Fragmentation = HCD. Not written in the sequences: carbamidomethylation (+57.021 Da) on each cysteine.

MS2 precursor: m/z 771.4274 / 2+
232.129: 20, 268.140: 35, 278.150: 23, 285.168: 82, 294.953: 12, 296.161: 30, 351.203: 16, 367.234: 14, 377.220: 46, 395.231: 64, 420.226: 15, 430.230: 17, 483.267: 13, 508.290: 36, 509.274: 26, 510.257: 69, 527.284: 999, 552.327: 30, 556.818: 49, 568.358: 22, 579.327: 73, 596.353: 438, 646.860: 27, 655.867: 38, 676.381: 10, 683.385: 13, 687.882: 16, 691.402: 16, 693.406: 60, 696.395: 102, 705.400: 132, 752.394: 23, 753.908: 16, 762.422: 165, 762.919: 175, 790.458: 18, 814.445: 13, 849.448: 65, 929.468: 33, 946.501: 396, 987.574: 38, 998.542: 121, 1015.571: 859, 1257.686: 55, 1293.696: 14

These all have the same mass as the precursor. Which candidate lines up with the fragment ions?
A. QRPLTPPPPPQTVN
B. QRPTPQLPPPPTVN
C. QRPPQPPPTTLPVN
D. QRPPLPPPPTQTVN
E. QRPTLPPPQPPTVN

Answer: E (QRPTLPPPQPPTVN). Matched fragment ions of the b and y series: 11 for A, 11 for B, 5 for C, 5 for D and 17 for E.

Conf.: 0.99
Peak labels: 232.129 -> y2; 268.140 -> b2-NH3; 278.150 -> PPT-H2O internal; 285.168 -> b2; 296.161 -> PPT internal; 395.231 -> PPTV internal; 420.226 -> PPPQ internal; 430.230 -> y4; 483.267 -> b4; 508.290 -> b9^2; 509.274 -> y5-H2O; 510.257 -> y5-NH3; 527.284 -> y5; 556.818 -> b10^2; 568.358 -> a5; 579.327 -> b5-NH3; 596.353 -> b5; 646.860 -> b12-H2O^2; 655.867 -> b12^2; 676.381 -> b6-NH3; 693.406 -> b6; 696.395 -> b13-H2O^2; 705.400 -> b13^2; 752.394 -> y7; 762.422 -> parent-H2O^2; 762.919 -> parent-NH3^2; 790.458 -> b7; 849.448 -> y8; 929.468 -> y9-NH3; 946.501 -> y9; 987.574 -> a9; 998.542 -> b9-NH3; 1015.571 -> b9; 1257.686 -> y12; 1293.696 -> b12-NH3